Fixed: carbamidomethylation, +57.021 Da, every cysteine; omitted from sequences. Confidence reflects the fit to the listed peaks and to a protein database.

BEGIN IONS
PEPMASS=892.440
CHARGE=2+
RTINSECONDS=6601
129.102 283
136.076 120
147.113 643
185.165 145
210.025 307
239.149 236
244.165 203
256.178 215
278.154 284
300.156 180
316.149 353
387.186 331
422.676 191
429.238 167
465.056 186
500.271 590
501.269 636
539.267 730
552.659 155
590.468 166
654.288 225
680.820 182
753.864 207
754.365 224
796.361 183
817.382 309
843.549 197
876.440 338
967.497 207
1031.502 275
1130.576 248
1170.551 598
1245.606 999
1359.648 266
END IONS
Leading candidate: VRGPEYDTLVDNFMK - 99%
Mods: none | Molecular formula: C79H122N20O25S | Monoisotopic mass: 1782.8611 Da | Share of listed intensity explained: 52% | Cleavages seen: 8 of 14 | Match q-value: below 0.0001 | Precursor neutral mass: 1782.865 Da | Stretches of unproven order: V1-R2, G3-D7, T8-L9
Peak annotations: 147.113 = y1 | 278.154 = y2 | 539.267 = y4 | 654.288 = y5 | 967.497 = y8 | 256.178 = b2 | 817.382 = b7 | 1031.502 = b9 | 1130.576 = b10 | 1245.606 = b11 | 1359.648 = b12 | 753.864 = b13(2+) | 129.102 = y1-18 | 239.149 = b2-17 | 136.076 = imm(Y) | 754.365 = b13(2+) 13C
Probably mixed in: SDIALIMYTSGTTGQPK (2+, m/z 891.95): 244.165 = y2 | 316.149 = b3 | 387.186 = b4 | 500.271 = b5 | 876.440 = y9 | 1170.551 = y11

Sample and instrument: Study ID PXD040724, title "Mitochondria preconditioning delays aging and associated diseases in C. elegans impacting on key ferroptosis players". The sample analysed here came from Caenorhabditis elegans. Sample conditions: material: whole worms; extract: tryptic digest of worm lysate. The protease here was trypsin. The peptides were measured on Q Exactive.